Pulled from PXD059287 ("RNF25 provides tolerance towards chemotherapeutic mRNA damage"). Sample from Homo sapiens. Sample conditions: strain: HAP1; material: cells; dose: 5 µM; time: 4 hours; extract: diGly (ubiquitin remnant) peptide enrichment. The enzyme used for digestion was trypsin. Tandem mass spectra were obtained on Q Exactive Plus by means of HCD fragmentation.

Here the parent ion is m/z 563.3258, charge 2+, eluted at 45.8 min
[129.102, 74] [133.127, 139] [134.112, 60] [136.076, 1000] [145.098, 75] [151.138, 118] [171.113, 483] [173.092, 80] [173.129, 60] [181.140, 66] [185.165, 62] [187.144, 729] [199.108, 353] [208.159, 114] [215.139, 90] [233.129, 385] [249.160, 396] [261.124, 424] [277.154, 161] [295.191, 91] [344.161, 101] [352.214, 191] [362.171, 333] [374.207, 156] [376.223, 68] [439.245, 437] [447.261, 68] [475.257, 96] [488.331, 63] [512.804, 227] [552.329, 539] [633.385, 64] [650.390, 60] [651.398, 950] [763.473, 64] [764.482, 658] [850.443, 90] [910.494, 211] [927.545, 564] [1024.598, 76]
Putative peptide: TPYIVLSGSGK(+4)
Probability correct: 99%
Modified residues: a SILAC label on K11; Elemental formula: C51H80[2H]4N12O16; Mass error: -0.8 ppm; Explained intensity: 83%; Backbone bonds with an ion: 10 of 10; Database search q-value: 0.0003; Protein match: U4/U6.U5 tri-snRNP-associated protein 1 (SART1, O43290); Species: Homo sapiens; Precursor neutral mass: 1124.637 Da; Order not fixed by the main ion series: none
Ions assigned:
y1 151.138
y2 208.159
y3 295.191
y4 352.214
y5 439.245
y6 552.329
y7 651.398
y8 764.482
y9 927.545
y10 1024.598
y10++ 512.804
b2 199.108
b3 362.171
b4 475.257
y1-H2O 133.127
y1-NH3 134.112
y7-H2O 633.385
b3-H2O 344.161
a2 171.113
a4 447.261
int. PY-CO 233.129
int. YI-CO 249.160
int. PY 261.124
int. YI 277.154
int. PYI 374.207
int. YIV 376.223
imm. Y 136.076